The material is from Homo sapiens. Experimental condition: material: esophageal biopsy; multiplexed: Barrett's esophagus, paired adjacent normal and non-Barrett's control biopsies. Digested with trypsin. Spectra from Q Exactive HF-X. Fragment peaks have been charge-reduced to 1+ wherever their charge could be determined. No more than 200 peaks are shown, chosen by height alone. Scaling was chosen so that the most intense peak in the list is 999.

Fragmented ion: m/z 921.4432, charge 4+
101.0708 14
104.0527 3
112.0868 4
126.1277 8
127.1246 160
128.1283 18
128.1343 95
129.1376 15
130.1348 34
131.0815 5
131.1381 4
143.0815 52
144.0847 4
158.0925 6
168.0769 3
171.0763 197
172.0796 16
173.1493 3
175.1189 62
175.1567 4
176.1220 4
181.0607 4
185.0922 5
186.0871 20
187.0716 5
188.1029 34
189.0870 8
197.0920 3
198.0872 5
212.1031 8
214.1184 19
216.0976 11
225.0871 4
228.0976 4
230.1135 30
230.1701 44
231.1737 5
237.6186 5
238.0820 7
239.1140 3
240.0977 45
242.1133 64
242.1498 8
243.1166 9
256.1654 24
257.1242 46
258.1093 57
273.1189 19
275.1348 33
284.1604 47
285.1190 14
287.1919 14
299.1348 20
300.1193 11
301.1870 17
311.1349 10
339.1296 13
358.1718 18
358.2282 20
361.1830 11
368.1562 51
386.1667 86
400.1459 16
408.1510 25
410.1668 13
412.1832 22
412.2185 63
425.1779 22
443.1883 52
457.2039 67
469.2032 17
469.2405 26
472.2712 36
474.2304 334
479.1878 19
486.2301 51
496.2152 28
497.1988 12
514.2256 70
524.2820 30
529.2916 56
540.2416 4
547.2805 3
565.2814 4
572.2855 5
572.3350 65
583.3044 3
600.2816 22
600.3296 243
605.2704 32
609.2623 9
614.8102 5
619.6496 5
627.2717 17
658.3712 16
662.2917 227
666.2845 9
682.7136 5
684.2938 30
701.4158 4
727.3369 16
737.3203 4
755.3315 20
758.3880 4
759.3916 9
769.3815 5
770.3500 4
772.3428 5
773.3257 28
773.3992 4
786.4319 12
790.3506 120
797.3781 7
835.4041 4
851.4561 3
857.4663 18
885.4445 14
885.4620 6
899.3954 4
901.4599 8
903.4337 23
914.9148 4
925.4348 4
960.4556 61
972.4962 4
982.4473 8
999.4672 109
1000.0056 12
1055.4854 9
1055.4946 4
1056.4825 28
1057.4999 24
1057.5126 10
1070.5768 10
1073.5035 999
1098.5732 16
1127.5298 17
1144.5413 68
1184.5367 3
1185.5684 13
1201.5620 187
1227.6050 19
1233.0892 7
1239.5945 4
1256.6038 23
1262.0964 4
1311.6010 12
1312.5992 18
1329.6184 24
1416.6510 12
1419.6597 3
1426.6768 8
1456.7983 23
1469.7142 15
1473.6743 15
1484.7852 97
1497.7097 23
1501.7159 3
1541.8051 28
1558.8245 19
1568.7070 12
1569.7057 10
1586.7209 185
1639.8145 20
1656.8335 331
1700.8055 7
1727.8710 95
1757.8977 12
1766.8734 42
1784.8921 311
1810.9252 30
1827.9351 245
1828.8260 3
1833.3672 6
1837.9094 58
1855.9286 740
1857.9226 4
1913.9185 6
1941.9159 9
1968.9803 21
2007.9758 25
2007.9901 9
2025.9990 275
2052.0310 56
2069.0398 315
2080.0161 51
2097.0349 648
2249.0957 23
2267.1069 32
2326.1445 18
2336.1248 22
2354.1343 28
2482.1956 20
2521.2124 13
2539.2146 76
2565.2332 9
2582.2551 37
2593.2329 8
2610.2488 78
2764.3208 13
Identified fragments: y1 +R 175.12, y3 +GE 361.18, y4 +P(+15.99) 474.23, y4^2 237.62, y5 +M 605.27, y6 +G 662.29, y7 +Q 790.35, y8 +L 903.43, y9 +G 960.46, y10 +P(+15.99) 1073.50, y11 +A 1144.54, y12 +G 1201.56, y13 +Q 1329.62, y14 +S 1416.65, y15 +G 1473.67, y16 +P(+15.99) 1586.72, b1 +(+229.16)-G 287.19, b2 +A 358.23, b3 +N 472.27, b4 +G 529.29, b5 +A 600.33, b9 999.47, b10 +G 1056.48, b11 +A 1127.53, b12 +K(+229.16) 1484.79, b13 +G 1541.81, b14 +D 1656.83, b15 +A 1727.87, b16 +G 1784.89, b17 +A 1855.93, b18 +P(+15.99) 1968.98, b19 +G 2026.00, b20 +A 2097.03, b22 +P(+15.99)G 2267.11, b23 +S 2354.13, b24 +Q 2482.20, b25 +G 2539.21, b26 +A 2610.25, y1-NH3 158.09, y4-NH3 457.20, y7-H2O 772.34, y7-NH3 773.33, y10-H2O 1055.49, y12-NH3 1184.54, y13-H2O 1311.60, y13-NH3 1312.60, y16-H2O 1568.71, b5-NH3 583.30, b9-NH3 982.45, b14-NH3 1639.81, b16-H2O 1766.87, b17-H2O 1837.91, b19-H2O 2007.98, b20-NH3 2080.02, b22-H2O 2249.10, b23-H2O 2336.12, b24-NH3^2 1233.09, b25-H2O 2521.21, b26-NH3 2593.23, a5 572.34, a12 1456.80, a17 1827.94, a20 2069.04, a23 2326.14, a26 2582.26, P(+15.99)G-CO internal 143.08, P(+15.99)G internal 171.08, AP(+15.99) internal 185.09, AN internal 186.09, DA internal 187.07, SQ-CO internal 188.10, SQ-H2O internal 198.09, SQ internal 216.10, P(+15.99)GS-H2O internal 240.10, GAP(+15.99) internal 242.11, LQ internal 242.15, QGA internal 257.12, P(+15.99)GS internal 258.11, GSQ internal 273.12, P(+15.99)GL internal 284.16, P(+15.99)GN internal 285.12, GAP(+15.99)G internal 299.13, P(+15.99)GE internal 300.12, P(+15.99)GSQ internal 386.17, P(+15.99)GND internal 400.15, P(+15.99)GAP(+15.99)G internal 412.18, P(+15.99)GLQ internal 412.22, P(+15.99)GSQG internal 443.19, P(+15.99)GLQG internal 469.24, P(+15.99)GSQGA internal 514.23, P(+15.99)GLQGM internal 600.28, imm(Q) 101.07, imm(M) 104.05, imm(R-NH3) 112.09, tag ion 230.17, reporter 126.13, reporter 127.12, reporter 128.13, reporter 128.13, reporter 129.14, reporter 130.13, reporter 131.14, P(+15.99)G-CO internal M+1 144.08, P(+15.99)G internal M+1 172.08, y1 M+1 176.12, tag ion M+1 231.17, GAP(+15.99) internal M+1 243.12, y16-H2O M+1 1569.71
Match: (+229.16)-GANGAP(+15.99)GNDGAK(+229.16)GDAGAP(+15.99)GAP(+15.99)GSQGAP(+15.99)GLQGMP(+15.99)GER (medium)